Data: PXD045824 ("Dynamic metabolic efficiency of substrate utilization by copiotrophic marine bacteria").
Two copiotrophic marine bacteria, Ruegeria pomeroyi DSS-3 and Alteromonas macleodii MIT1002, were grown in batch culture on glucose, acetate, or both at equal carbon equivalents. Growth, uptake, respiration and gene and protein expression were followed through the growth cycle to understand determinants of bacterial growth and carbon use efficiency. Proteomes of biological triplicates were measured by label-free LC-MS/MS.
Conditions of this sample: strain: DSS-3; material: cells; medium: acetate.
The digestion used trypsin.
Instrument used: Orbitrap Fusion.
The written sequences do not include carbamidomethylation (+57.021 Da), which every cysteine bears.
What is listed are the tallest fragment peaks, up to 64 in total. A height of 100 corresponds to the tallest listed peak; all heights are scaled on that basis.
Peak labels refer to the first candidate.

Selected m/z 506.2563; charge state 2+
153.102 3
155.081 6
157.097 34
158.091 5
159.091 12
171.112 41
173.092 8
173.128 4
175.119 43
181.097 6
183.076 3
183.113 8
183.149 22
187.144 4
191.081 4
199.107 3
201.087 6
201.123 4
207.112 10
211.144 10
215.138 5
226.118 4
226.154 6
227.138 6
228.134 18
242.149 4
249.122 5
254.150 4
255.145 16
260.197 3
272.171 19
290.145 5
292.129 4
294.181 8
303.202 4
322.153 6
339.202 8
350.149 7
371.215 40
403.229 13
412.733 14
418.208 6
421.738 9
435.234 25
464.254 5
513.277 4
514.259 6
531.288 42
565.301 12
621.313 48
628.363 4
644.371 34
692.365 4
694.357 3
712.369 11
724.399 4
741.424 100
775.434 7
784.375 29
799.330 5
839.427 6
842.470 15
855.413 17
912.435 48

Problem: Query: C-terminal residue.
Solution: The residue is arginine (R).

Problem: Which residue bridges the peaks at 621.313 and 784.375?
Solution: The gap amounts to 163.062; the matching residue is tyrosine (Y) at residue mass 163.063.

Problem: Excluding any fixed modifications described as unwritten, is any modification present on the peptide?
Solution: No.

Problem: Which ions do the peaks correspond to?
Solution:
157.097  b2
158.091  y1-NH3
159.091  imm W
175.119  y1
228.134  b3
255.145  y2-NH3
272.171  y2
292.129  int GAY
418.208  y3-NH3
435.234  y3
621.313  y4
784.375  y5
855.413  y6
912.435  y7

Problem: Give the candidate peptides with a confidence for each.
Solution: VGAYWYPR
Estimated confidence: almost certain
Probable co-eluting peptide: GLTPLQLDR, charge 2, m/z 506.79; its peaks: b2 171.112, y2 290.145, y3 403.229, y4 531.288, y5 644.371, y6 741.424, y7 842.470